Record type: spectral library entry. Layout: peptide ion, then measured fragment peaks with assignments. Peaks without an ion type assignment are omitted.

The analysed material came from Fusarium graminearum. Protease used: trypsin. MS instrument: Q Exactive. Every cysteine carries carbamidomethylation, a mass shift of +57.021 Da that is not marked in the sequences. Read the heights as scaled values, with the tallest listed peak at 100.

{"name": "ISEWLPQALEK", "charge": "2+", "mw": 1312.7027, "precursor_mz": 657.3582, "peakList": [[102.06, 14, "immonium E"], [129.10, 9, "y1-H2O"], [130.09, 4, "y1-NH3"], [147.11, 8, "y1"], [159.09, 27, "immonium W"], [173.13, 15, "a2"], [183.11, 15, "b2-H2O"], [201.12, 12, "b2"], [258.14, 5, "y2-H2O"], [276.16, 3, "y2"], [297.16, 17, "int. PQA"], [312.16, 19, "b3-H2O"], [330.17, 6, "b3"], [343.20, 6, "y6^2"], [389.24, 4, "y3"], [403.16, 17, "int. SEW"], [410.24, 16, "int. LPQA"], [460.28, 10, "y4"], [488.25, 6, "a4"], [516.25, 9, "b4"], [525.29, 5, "int. WLPQ"], [539.28, 9, "int. PQALE"], [685.39, 100, "y6"], [798.48, 21, "y7"], [984.55, 13, "y8"], [1113.59, 7, "y9"], [1200.63, 12, "y10"]]}
Assignment confidence: almost certain

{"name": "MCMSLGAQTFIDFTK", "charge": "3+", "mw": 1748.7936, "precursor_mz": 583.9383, "peakList": [[129.07, 15, "int. GA"], [129.10, 24, "y1-H2O"], [130.09, 16, "y1-NH3"], [133.04, 12, "immonium C(cam)"], [147.11, 28, "y1"], [173.13, 22, "int. SL-CO"], [191.09, 11, "int. MS-CO"], [200.10, 11, "int. AQ"], [201.07, 10, "int. MS-H2O"], [201.13, 10, "int. SL"], [219.08, 11, "int. MS"], [221.13, 45, "int. TF-CO"], [230.15, 14, "y2-H2O"], [233.17, 21, "int. FI-CO"], [248.16, 54, "y2"], [249.12, 24, "int. TF"], [257.12, 9, "int. GAQ"], [258.15, 10, "int. SLG"], [261.16, 21, "int. FI"], [264.08, 25, "a2"], [292.08, 82, "b2"], [361.10, 22, "int. CMS-H2O"], [364.15, 11, "int. DFT"], [376.19, 32, "int. FID"], [379.11, 23, "int. CMS"], [395.23, 63, "y3"], [423.12, 14, "b3"], [477.24, 21, "int. TFID"], [491.26, 16, "y8-H2O^2"], [492.14, 18, "b4-H2O"], [492.25, 9, "y4-H2O"], [510.15, 19, "b4"], [510.26, 96, "y4"], [623.34, 100, "y5"], [662.25, 11, "b6-H2O"], [680.26, 34, "b6"], [770.41, 81, "y6"], [871.46, 88, "y7"], [962.39, 9, "b9-H2O"], [982.49, 29, "y8-NH3"], [1052.55, 11, "y9-H2O"], [1109.56, 29, "y10-H2O"]]}
Assignment confidence: almost certain

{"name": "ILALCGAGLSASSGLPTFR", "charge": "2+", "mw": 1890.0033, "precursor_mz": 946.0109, "peakList": [[133.04, 6, "immonium C(cam)"], [157.13, 4, "int. LA-CO"], [175.12, 9, "y1"], [185.13, 9, "int. LA"], [199.18, 32, "a2"], [227.18, 62, "b2"], [246.13, 4, "int. LC-CO"], [274.12, 10, "int. LC"], [289.10, 13, "int. CGA"], [298.21, 89, "b3"], [299.17, 4, "int. GAGL"], [322.19, 6, "y2"], [331.14, 7, "int. LCG"], [345.16, 11, "int. ALC"], [346.12, 6, "int. CGAG"], [383.30, 6, "a4"], [402.18, 10, "int. ALCG"], [411.30, 9, "b4"], [423.24, 4, "y3"], [458.24, 13, "int. LALC"], [503.26, 16, "y4-NH3"], [520.29, 70, "y4"], [633.37, 5, "y5"], [690.39, 15, "y6"], [699.39, 4, "b7"], [728.41, 4, "a8"], [756.41, 9, "b8"], [777.43, 20, "y7"], [864.46, 37, "y8"], [935.50, 36, "y9"], [1022.53, 98, "y10"], [1135.61, 29, "y11"], [1174.61, 4, "y12-H2O"], [1192.64, 100, "y12"], [1263.67, 30, "y13"], [1302.68, 5, "y14-H2O"], [1320.69, 99, "y14"], [1462.70, 5, "y15-H2O"], [1463.71, 8, "y15-NH3"], [1480.73, 80, "y15"], [1593.81, 13, "y16"], [1664.85, 18, "y17"]]}
Assignment confidence: almost certain

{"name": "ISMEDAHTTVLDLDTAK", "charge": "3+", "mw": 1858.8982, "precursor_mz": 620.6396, "peakList": [[129.10, 27, "y1-H2O"], [130.09, 15, "y1-NH3"], [147.11, 40, "y1"], [173.13, 60, "a2"], [191.09, 23, "int. SM-CO"], [201.12, 77, "b2"], [209.10, 14, "y4-NH3^2"], [217.08, 10, "int. DT"], [218.15, 30, "y2"], [219.08, 16, "int. SM"], [229.12, 16, "int. LD"], [261.09, 10, "int. ME"], [319.20, 58, "y3"], [376.12, 11, "int. MED"], [425.18, 12, "int. DAHT"], [434.23, 33, "y4"], [547.31, 61, "y5"], [598.32, 28, "y11-H2O^2"], [607.33, 28, "y11^2"], [633.84, 16, "y12-H2O^2"], [642.84, 19, "y12^2"], [662.34, 43, "y6"], [700.36, 10, "y13^2"], [755.87, 23, "y14-H2O^2"], [764.88, 23, "y14^2"], [775.42, 49, "y7"], [821.40, 21, "y15-H2O^2"], [830.40, 36, "y15^2"], [864.91, 35, "y16-H2O^2"], [867.37, 12, "b8-H2O"], [873.92, 100, "y16^2"], [885.38, 14, "b8"], [975.54, 60, "y9"], [1058.58, 11, "y10-H2O"], [1076.59, 91, "y10"], [1213.65, 36, "y11"]]}
Assignment confidence: almost certain

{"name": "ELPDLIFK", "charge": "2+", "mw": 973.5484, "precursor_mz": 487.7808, "peakList": [[70.07, 53, "immonium P"], [84.05, 10, "immonium E-H2O"], [84.08, 10, "immonium K-NH3"], [86.10, 43, "immonium L/I"], [101.11, 1, "immonium K"], [102.06, 9, "a1"], [120.08, 8, "immonium F"], [129.10, 18, "y1-H2O"], [130.09, 10, "y1-NH3"], [147.11, 18, "y1"], [185.09, 6, "int. PD-CO"], [199.18, 2, "int. LI-CO"], [201.12, 1, "int. DL-CO"], [213.09, 39, "int. PD"], [215.14, 100, "a2"], [225.12, 9, "b2-H2O"], [227.18, 3, "int. LI"], [229.12, 4, "int. DL"], [233.16, 2, "int. IF-CO"], [243.13, 8, "b2"], [261.16, 2, "int. IF"], [276.17, 5, "y2-H2O"], [294.18, 33, "y2"], [326.17, 57, "int. LPD"], [342.20, 5, "int. DLI"], [357.71, 1, "y6-H2O^2"], [366.72, 54, "y6^2"], [407.27, 11, "y3"], [437.20, 3, "b4-H2O"], [439.26, 16, "int. LPDL"], [520.35, 16, "y4"], [586.33, 4, "int. PDLIF"], [635.38, 25, "y5"], [714.42, 1, "y6-H2O"], [732.43, 36, "y6"]]}
Assignment confidence: almost certain